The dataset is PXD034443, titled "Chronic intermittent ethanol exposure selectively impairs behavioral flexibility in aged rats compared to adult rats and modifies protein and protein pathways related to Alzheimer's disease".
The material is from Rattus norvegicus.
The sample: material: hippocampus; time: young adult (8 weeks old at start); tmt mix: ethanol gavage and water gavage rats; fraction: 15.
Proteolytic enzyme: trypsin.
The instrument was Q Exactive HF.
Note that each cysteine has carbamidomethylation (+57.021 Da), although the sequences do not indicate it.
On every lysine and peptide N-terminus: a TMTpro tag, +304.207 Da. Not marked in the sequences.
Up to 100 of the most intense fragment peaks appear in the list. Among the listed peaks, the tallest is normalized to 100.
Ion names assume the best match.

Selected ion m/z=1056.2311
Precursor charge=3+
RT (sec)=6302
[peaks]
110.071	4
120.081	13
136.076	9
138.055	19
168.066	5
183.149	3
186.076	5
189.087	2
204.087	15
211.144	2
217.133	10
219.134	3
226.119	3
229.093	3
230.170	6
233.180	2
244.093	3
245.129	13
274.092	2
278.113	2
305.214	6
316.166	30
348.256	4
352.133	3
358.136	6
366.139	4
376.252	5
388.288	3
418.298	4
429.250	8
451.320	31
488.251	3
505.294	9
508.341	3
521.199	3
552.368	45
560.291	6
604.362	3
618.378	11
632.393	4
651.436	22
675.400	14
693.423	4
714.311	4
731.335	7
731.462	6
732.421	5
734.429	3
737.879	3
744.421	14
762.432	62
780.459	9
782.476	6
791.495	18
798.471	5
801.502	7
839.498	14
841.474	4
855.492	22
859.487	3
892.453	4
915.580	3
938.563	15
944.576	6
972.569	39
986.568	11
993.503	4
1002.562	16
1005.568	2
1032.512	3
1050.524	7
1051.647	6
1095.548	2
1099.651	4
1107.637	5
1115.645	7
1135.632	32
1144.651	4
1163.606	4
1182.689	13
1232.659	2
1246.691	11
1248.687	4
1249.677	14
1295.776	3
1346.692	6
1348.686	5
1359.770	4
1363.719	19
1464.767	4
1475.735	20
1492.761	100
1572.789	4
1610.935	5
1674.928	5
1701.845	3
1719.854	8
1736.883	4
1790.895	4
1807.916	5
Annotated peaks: [(1492.761, "b11"), (762.432, "b5"), (552.368, "y2"), (972.569, "b7"), (1135.632, "b8"), (451.320, "y1"), (316.166, "PFA internal"), (651.436, "y3"), (855.492, "y5"), (1475.735, "b11-NH3"), (1363.719, "b10"), (791.495, "y5-CH4SO"), (1002.562, "y6"), (938.563, "y6-CH4SO"), (1249.677, "b9"), (744.421, "b5-H2O"), (675.400, "b4"), (120.081, "imm(F)"), (245.129, "PF internal"), (1182.689, "y8-CH4SO"), (1246.691, "y8"), (618.378, "b3"), (217.133, "PF-CO internal"), (505.294, "b2"), (136.076, "imm(Y)"), (780.459, "y4-H2O"), (1719.854, "b13-NH3"), (429.250, "PFAI internal"), (1115.645, "y7"), (731.335, "PLYNNE internal"), (1051.647, "y7-CH4SO"), (1346.692, "b10-NH3"), (944.576, "a7"), (358.136, "NNE internal"), (305.214, "cleaved tag"), (560.291, "PFAIM internal"), (798.471, "y4"), (1610.935, "y12-CH4SO"), (376.252, "b1"), (1807.916, "b14"), (1107.637, "a8"), (1674.928, "y12"), (1790.895, "b14-NH3"), (1359.770, "y9"), (1464.767, "a11"), (348.256, "a1"), (1736.883, "b13"), (841.474, "b6-H2O"), (1572.789, "b12-NH3"), (859.487, "b6"), (1295.776, "y9-CH4SO"), (521.199, "YNNE internal"), (244.093, "NE internal"), (229.093, "NN internal"), (183.149, "PL-CO internal"), (352.133, "FGM(ox) internal"), (488.251, "PLYN internal"), (211.144, "PL internal"), (278.113, "YN internal"), (1232.659, "b9-NH3")]
Sequences that fit:
  AELGSPLYNNEPFAIMLFGM(ox)VTK - 70%
  AELGSPLYNNEPFAIM(ox)LFGMVTK - 30%
Localization is not certain.
From protein: Striatin-interacting protein 1 (Strip1, G3V8E2)
Protein positions: 305-327
Protein's organism: Rattus norvegicus
Observed mass: 3165.671 Da